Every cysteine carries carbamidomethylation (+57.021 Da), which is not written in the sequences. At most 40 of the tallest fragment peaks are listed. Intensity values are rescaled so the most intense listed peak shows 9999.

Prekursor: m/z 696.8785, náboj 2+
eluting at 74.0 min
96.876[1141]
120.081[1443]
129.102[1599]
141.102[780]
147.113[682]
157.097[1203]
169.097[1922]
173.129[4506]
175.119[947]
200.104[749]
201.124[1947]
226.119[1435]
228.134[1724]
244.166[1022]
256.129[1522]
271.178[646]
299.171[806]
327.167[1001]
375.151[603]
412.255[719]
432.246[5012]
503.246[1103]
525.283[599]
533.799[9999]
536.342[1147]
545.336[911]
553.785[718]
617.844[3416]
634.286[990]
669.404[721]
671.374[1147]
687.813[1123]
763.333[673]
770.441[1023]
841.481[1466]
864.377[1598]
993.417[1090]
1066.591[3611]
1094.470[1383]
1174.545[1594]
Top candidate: SAPAPQAVTSAPAPK
Posterior probability: 0.99
Mods: none; Chemical formula: C61H101N17O20; Theoretical neutral mass: 1391.7409 Da; Matched intensity: 63%; Bonds covered: 9 of 14; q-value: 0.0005; Neutral mass: 1391.742 Da; Peptide ends: one end was not made by the enzyme; Residues the ladder does not order: S1-A2, P5-Q6, T9-A11, P12-A13
Ion assignments:
533.799 → y11^2
173.129 → internal VT-28
1066.591 → y11
617.844 → y13^2
201.124 → internal VT
169.097 → internal AP
228.134 → a3
129.102 → y1-18
256.129 → b3
841.481 → y9
226.119 → internal PQ
671.374 → y7
770.441 → y8
244.166 → y2
327.167 → b4
299.171 → a4
141.102 → internal AP-28
200.104 → internal QA
412.255 → y4
147.113 → y1
525.283 → y11-17^2

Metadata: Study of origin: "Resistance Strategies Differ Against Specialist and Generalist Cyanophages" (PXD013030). The enzyme used for digestion was trypsin. Acquired on Q Exactive with HCD.